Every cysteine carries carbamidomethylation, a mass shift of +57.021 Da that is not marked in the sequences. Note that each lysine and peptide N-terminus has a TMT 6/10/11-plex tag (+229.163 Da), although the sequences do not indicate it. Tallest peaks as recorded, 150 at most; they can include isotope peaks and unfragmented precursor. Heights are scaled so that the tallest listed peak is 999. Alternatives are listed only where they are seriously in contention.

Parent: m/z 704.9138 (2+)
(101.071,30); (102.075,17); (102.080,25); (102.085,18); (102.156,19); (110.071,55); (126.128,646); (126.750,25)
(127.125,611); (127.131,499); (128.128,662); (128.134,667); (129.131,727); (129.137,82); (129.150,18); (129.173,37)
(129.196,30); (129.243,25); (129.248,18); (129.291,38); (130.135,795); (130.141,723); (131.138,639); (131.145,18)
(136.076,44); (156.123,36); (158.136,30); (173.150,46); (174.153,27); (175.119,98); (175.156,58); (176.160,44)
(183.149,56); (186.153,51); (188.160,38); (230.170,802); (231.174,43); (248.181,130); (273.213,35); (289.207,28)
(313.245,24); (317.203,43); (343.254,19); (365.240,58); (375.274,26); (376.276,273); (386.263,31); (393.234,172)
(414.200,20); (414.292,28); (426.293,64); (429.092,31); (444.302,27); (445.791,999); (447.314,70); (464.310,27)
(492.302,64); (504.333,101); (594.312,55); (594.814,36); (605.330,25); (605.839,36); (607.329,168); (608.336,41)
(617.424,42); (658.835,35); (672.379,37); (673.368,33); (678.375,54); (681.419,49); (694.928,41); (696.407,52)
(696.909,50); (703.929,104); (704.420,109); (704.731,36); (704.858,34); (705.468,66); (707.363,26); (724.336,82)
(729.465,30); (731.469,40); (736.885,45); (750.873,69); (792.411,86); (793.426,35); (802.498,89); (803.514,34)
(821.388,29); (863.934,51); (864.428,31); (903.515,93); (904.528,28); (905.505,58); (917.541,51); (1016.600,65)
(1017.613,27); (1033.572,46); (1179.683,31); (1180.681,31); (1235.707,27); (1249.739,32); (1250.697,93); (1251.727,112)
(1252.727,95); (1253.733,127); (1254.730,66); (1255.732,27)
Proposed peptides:
- YVDANLQK (near certain)
Mass error: +0.2 ppm | Bond coverage: 7 of 7 | Protein match: Mortality factor 4-like protein 1 (Morf4l1, Q6AYU1) | Protein's organism: Rattus norvegicus | Neutral mass: 1407.813 Da
Assigned peaks:
m/z 230.170: intact tag
m/z 130.135: reporter
m/z 129.131: reporter
m/z 130.141: reporter
m/z 128.134: reporter
m/z 128.128: reporter
m/z 126.128: reporter
m/z 131.138: reporter
m/z 127.125: reporter
m/z 127.131: reporter
m/z 376.276: y1
m/z 393.234: b1
m/z 607.329: b3
m/z 504.333: y2
m/z 802.498: y5
m/z 792.411: b5
m/z 129.137: reporter
m/z 1016.600: y7
m/z 492.302: b2
m/z 905.505: b6
m/z 365.240: a1
m/z 678.375: b4
m/z 696.407: precursor-NH3^2
m/z 917.541: y6
m/z 696.909: precursor-NH3^2 13C
m/z 1033.572: b7
m/z 136.076: immonium Y
m/z 231.174: intact tag 13C
m/z 617.424: y3
m/z 608.336: b3 13C
m/z 731.469: y4
m/z 101.071: immonium Q
m/z 464.310: a2
m/z 414.200: int DANL
m/z 131.145: reporter

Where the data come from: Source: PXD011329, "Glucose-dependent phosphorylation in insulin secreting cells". In terms of species, the sample is from Rattus norvegicus. Sample details: strain: INS-1E; material: cell lysate; medium: Krebs-Ringer bicarbonate HEPES buffer; multiplexed conditions: high glucose 16.7 mM and low glucose 2.5 mM at 5, 30 and 60 min. Cleavage enzyme: trypsin. Note that the instrument was LTQ Orbitrap Elite.